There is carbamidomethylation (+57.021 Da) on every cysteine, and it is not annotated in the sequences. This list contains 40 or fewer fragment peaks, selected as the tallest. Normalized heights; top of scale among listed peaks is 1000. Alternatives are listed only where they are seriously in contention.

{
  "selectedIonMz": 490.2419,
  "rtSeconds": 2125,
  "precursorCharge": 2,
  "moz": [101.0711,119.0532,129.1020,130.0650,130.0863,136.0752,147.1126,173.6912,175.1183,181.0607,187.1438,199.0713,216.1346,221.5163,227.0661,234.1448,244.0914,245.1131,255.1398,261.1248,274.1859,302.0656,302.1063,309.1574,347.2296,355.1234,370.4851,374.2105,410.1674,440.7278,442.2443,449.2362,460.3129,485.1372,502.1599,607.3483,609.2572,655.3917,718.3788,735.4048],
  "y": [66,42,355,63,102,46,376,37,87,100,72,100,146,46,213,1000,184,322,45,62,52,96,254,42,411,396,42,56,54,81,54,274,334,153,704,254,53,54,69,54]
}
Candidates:
#1 EDQM(+15.99)LLSK | near certain
Molecular formula: C40H70N10O16S
Theoretical neutral mass: 978.4692 Da
Error: +0.1 ppm
Share of listed intensity explained: 69%
Bonds covered: 6 of 7
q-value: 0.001
Measured neutral mass: 978.469 Da
Order not shown by the fragments: E1-D2
Peak annotations:
mz,ion
101.0711,imm Q
129.1020,y1-H2O
130.0863,y1-NH3
147.1126,y1
216.1346,y2-H2O
227.0661,b2-H2O
234.1448,y2
244.0914,internal DQ
261.1248,internal M(+15.99)L
347.2296,y3
355.1234,b3-H2O
374.2105,internal M(+15.99)LL
460.3129,y4
502.1599,b4-H2O
607.3483,y5
718.3788,y6-NH3
735.4048,y6

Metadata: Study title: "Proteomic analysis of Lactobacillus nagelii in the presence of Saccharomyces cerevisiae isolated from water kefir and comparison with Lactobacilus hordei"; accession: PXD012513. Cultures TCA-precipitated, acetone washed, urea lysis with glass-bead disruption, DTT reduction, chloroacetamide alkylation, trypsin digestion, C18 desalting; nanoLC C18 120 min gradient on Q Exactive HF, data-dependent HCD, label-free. enzyme=trypsin. Instrument: Q Exactive HF (fragmentation by HCD).